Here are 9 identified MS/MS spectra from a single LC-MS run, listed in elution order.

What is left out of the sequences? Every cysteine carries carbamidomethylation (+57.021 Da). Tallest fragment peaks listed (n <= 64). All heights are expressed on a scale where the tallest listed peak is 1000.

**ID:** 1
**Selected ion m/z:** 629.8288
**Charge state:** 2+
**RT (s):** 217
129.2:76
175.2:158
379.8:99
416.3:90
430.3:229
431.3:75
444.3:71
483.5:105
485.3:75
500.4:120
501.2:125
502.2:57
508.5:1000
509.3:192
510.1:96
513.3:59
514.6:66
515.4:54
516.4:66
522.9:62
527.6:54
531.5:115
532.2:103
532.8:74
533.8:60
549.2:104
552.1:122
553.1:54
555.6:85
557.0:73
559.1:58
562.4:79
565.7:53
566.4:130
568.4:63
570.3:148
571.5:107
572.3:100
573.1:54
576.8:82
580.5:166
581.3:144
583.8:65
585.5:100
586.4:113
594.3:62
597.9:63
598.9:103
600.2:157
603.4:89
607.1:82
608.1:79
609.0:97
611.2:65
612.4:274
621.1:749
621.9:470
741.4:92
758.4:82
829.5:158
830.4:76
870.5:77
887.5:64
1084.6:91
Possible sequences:
  AGDKEAAADRVR (confident)
Modified residues: none; Monoisotopic mass: 1257.6426 Da; Residues whose order the peaks leave open: A6-D9, R10-V11
Assigned peaks:
175.2: y1
430.3: y3
758.4: y7
379.8: y7 2+
887.5: y8
444.3: y8 2+
508.5: y9 2+
594.3: y11 2+
129.2: b2
501.2: b5
829.5: b9
1084.6: b11
741.4: y7-NH3
870.5: y8-NH3
621.1: parent-H2O 2+
431.3: y3 isotope
502.2: b5 isotope
830.4: b9 isotope

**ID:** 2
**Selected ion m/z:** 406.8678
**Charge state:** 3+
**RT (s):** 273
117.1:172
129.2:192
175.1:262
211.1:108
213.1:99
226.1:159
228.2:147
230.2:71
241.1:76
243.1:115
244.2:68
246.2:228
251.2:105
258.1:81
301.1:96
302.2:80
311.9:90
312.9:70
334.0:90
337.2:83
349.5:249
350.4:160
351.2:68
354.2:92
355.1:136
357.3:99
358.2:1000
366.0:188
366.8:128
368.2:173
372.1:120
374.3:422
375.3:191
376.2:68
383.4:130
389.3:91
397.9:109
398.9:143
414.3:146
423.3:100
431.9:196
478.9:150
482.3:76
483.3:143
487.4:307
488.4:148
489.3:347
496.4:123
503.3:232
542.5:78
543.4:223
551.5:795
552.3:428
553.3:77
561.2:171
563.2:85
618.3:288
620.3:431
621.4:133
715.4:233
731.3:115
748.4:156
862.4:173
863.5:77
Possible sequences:
  VQENQMDKAR (confident)
Modified residues: none; Monoisotopic mass: 1217.5823 Da; Residues whose order the peaks leave open: V1-Q2
Assigned peaks:
175.1: y1
246.2: y2
374.3: y3
489.3: y4
620.3: y5
748.4: y6
862.4: y7
431.9: y7 2+
496.4: y8 2+
228.2: b2
487.4: b8 2+
731.3: y6-NH3
211.1: b2-NH3
414.3: b7-H2O 2+
357.3: b3 or y3-NH3
621.4: y5 isotope
863.5: y7 isotope

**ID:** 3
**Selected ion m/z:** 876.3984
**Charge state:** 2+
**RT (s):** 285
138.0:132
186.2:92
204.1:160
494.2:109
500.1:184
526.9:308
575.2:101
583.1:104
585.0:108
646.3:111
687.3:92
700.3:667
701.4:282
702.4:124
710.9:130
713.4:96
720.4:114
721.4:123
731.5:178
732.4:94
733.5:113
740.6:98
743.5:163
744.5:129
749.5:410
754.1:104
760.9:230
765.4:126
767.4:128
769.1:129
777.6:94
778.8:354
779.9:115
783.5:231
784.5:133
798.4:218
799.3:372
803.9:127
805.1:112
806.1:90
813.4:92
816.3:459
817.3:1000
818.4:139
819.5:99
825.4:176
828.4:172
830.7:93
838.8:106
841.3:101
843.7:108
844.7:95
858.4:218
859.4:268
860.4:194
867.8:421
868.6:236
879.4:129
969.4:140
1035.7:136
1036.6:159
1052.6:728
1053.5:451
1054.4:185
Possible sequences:
  VTSCHDPGDVEHSRR (fairly confident)
Modified residues: only the fixed ones; Monoisotopic mass: 1750.7805 Da; Residues whose order the peaks leave open: V1-D6, P7-D9, V10-R15
Assigned peaks:
783.5: y6
1052.6: y9
526.9: y9 2+
700.3: b6
969.4: b9
765.4: y6-H2O
867.8: parent-H2O 2+
701.4: b6 isotope
784.5: y6 isotope
1053.5: y9 isotope

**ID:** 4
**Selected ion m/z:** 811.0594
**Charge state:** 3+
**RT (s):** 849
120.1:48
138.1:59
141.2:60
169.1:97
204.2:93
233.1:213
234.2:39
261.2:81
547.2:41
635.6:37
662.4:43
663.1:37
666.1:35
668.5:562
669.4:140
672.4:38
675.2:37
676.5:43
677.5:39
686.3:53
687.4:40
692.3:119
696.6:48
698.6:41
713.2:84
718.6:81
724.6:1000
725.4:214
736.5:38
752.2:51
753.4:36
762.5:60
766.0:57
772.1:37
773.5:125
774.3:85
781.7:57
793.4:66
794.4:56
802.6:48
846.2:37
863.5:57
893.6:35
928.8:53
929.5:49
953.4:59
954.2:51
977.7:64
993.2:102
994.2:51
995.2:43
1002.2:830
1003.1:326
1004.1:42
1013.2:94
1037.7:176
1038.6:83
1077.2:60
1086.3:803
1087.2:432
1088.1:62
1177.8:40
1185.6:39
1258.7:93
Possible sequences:
  LFPAPSEKSHEETDSTKEEAAK (fairly confident)
Modified residues: none; Monoisotopic mass: 2430.1551 Da; Residues whose order the peaks leave open: S6-D14, S15-K17, E18-K22
Assigned peaks:
547.2: y5
863.5: y8
953.4: y17 2+
1002.2: y18 2+
1037.7: y19 2+
692.3: y19 3+
1086.3: y20 2+
724.6: y20 3+
773.5: y21 3+
261.2: b2
993.2: y18-H2O 2+
233.1: a2
120.1: imm. F

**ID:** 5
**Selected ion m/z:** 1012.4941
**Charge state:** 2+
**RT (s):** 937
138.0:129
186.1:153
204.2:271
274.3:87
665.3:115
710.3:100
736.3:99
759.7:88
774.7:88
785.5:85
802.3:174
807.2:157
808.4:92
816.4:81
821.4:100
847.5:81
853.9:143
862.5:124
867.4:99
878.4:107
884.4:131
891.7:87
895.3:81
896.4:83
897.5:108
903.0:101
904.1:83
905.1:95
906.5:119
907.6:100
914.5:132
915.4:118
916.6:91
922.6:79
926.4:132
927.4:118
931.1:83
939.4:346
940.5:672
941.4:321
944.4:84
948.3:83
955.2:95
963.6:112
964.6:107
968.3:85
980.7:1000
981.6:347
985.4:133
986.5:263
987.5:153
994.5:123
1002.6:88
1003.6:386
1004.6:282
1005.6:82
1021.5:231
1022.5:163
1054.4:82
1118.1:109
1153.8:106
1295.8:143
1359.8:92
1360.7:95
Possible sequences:
  HYQHVAAVDPEKAQQM(+15.99)R (confident)
Modified residues: oxidation on M16; Monoisotopic mass: 2022.9694 Da; Residues whose order the peaks leave open: H1-Y2, Q3-V5, A7-D9, P10-R17
Assigned peaks:
1359.8: y12
862.5: y15 2+
665.3: b5
736.3: b6
1021.5: b9
986.5: y8-NH3
906.5: y7 or b8
987.5: y8-NH3 isotope
1022.5: b9 isotope
1360.7: y12 isotope

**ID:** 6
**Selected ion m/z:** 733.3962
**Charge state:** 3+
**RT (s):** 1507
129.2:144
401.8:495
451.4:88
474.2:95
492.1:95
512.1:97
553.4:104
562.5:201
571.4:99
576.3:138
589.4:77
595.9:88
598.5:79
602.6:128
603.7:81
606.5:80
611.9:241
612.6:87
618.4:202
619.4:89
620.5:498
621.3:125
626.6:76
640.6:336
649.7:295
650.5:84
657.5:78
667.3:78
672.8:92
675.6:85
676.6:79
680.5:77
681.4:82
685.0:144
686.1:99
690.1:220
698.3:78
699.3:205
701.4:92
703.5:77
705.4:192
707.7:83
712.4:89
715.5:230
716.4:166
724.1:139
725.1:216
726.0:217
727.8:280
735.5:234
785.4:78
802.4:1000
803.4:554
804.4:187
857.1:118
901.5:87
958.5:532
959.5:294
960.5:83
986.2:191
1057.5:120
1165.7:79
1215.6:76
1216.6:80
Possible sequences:
  ETKKHVLFGTVGVPEHTYR (fairly confident)
Modified residues: none; Monoisotopic mass: 2197.1644 Da; Residues whose order the peaks leave open: E1-F8, G9-T10, H16-Y18
Assigned peaks:
576.3: y4
705.4: y5
802.4: y6
401.8: y6 2+
901.5: y7
451.4: y7 2+
958.5: y8
1057.5: y9
1215.6: y11
649.7: b12 2+
699.3: b13 2+
675.6: b18 3+
785.4: y6-NH3
562.5: b10-H2O 2+
611.9: b11-H2O 2+
640.6: b12-H2O 2+
690.1: b13-H2O 2+
803.4: y6 isotope
959.5: y8 isotope

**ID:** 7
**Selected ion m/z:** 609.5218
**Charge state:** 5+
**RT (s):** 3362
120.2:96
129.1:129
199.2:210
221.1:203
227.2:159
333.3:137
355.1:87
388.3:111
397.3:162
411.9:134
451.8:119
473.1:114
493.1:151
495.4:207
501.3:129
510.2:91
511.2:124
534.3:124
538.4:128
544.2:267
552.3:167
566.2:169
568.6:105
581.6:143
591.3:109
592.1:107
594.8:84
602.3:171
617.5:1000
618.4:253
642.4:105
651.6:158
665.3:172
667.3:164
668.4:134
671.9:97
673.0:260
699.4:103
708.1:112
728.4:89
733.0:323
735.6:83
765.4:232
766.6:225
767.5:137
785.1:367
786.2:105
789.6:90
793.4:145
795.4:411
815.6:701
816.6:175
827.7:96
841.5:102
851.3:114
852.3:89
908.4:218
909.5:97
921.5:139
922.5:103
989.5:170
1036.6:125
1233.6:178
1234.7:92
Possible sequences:
  ILTFQGSKTHGMLPGLEPFSHYTLNVR (confident)
Modified residues: none; Monoisotopic mass: 3042.5749 Da; Residues whose order the peaks leave open: T3-G6, S7-M12, P14-G15, P18-F19, N25-R27
Assigned peaks:
388.3: y3
501.3: y4
602.3: y5
765.4: y6
451.8: y7 2+
989.5: y8
495.4: y8 2+
1233.6: y10
617.5: y10 2+
815.6: y14 2+
795.4: y21 3+
227.2: b2
651.6: b12 2+
708.1: b13 2+
785.1: b15 2+
841.5: b16 2+
642.4: b6-H2O
199.2: a2
120.2: imm. F
1234.7: y10 isotope

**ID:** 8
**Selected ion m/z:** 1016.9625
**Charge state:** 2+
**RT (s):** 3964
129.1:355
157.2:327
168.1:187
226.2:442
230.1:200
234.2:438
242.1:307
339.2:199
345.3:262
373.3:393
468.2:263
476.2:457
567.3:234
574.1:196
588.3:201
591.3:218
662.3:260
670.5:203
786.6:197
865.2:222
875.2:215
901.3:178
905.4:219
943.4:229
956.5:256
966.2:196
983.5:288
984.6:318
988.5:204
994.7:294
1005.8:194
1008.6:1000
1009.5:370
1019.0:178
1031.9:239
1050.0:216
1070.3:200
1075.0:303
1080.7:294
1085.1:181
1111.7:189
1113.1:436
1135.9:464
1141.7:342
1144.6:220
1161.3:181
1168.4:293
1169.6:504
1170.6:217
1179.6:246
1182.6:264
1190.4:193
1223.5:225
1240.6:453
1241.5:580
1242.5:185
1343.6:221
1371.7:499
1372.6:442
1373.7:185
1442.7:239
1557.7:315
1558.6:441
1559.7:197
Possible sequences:
  (-17.03)-QINEVMREWAMADNQSK (confident)
Modified residues: cyclisation to pyroglutamate on the N-terminus; Monoisotopic mass: 2031.9142 Da; Residues whose order the peaks leave open: Q1-I2, M6-R7, N14-Q15, S16-K17
Assigned peaks:
234.2: y2
476.2: y4
591.3: y5
662.3: y6
1179.6: y10
905.4: y15 2+
339.2: b3
468.2: b4
567.3: b5
983.5: b8
1169.6: b9
1240.6: b10
1371.7: b11
1442.7: b12
1557.7: b13
129.1: y1-H2O
345.3: y3-NH3
1170.6: b9 isotope
1372.6: b11 isotope

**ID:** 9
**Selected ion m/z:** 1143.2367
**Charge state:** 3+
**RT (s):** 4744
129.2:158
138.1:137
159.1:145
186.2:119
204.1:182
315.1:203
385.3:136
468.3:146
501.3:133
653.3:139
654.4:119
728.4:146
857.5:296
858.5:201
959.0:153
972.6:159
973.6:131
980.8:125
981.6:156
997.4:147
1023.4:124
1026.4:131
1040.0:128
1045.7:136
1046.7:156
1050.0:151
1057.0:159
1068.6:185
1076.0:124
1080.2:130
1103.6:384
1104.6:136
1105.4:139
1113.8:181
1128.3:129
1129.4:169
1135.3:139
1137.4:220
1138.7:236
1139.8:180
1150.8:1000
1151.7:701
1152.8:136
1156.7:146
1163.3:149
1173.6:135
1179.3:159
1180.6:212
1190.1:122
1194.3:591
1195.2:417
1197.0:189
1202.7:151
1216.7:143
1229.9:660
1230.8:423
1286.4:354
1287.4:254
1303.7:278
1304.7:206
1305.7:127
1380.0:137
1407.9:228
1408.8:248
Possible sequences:
  SVQGELGWIASPLEGGWEEVSIMDEKNTPIR (confident)
Modified residues: none; Monoisotopic mass: 3426.6766 Da; Residues whose order the peaks leave open: S1-Q3, G4-E5, G7-I9, P12-L13, E14-V20, K26-T28, P29-R31
Assigned peaks:
385.3: y3
728.4: y6
857.5: y7
972.6: y8
1103.6: y9
1216.7: y10
1303.7: y11
1045.7: y18 2+
1150.8: y20 2+
1194.3: y21 2+
1229.9: y22 2+
1407.9: y25 2+
315.1: b3
501.3: b5
1163.3: b22 2+
468.3: y4-H2O
653.3: b7-H2O
1286.4: y23 2+ or b24 2+
1137.4: parent-H2O 3+
159.1: imm. W
858.5: y7 isotope
1104.6: y9 isotope
1304.7: y11 isotope

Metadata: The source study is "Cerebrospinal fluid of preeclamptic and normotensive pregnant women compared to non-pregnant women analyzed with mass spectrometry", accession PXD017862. The sample material stems from Homo sapiens. Sample details: material: cerebrospinal fluid. The digest was prepared with trypsin. Acquisition: HCD on Orbitrap Fusion Lumos. Fragment tolerance: 0.5 m/z.